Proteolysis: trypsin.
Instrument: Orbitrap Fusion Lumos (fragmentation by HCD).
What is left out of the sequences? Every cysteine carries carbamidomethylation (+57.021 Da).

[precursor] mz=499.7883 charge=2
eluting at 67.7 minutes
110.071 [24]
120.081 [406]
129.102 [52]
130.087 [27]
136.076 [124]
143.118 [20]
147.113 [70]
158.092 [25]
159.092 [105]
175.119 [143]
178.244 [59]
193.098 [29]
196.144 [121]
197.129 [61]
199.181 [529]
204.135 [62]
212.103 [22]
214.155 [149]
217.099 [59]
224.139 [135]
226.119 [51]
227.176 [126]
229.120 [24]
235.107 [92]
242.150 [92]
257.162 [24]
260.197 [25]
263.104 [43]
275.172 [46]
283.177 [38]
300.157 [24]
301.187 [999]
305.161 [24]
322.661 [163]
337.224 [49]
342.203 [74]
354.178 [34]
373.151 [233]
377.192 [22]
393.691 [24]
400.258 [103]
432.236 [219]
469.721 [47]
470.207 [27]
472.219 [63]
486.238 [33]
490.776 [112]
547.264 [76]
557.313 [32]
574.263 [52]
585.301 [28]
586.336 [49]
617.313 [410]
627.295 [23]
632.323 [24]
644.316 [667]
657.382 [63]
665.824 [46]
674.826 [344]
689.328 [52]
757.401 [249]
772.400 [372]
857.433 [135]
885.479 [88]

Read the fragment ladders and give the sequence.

For the precursor at m/z 499.7883 in charge state 2+, the neutral mass is 997.562 Da.

From the C-terminus, the y series, with water plus one proton (19.018) as its origin:
y1 147.113: +128.095 = K
y2 204.135: +57.022 = G
y3 301.187: +97.052 = P
y4 400.258: +99.071 = V
y5 586.336: +186.078 = W
y(n) 772.400: +186.064 = perhaps W, or A + D, or E + G (order unknown)
y(n) 885.479: +113.079 = L/I
Difference between MH+ and the last y ion: 113.09 = L/I

For the b series, read from the N-terminus and start from a proton (1.007):
b2 227.176: +226.169 = maybe L/I + L/I
b3 342.203: +115.027 = D

Given the precursor mass, the b ion at 342.203 and the y ion at 586.336 break bonds that are 71.04 apart: A

Calculated mass 997.560 Da; matched peptide LLDAWVPGK. Note that the steps do not separate L from I.

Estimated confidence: 99%
Assignments: 129.102 is y1-H2O | 130.087 is y1-NH3 | 147.113 is y1 | 159.092 is imm. W | 199.181 is a2 | 204.135 is y2 | 227.176 is b2 | 283.177 is y3-H2O | 300.157 is int(LDA) | 301.187 is y3 | 342.203 is b3 | 373.151 is int(DAW) | 400.258 is y4 | 472.219 is int(DAWV) | 486.238 is int(LDAW) | 586.336 is y5 | 772.400 is y7 | 885.479 is y8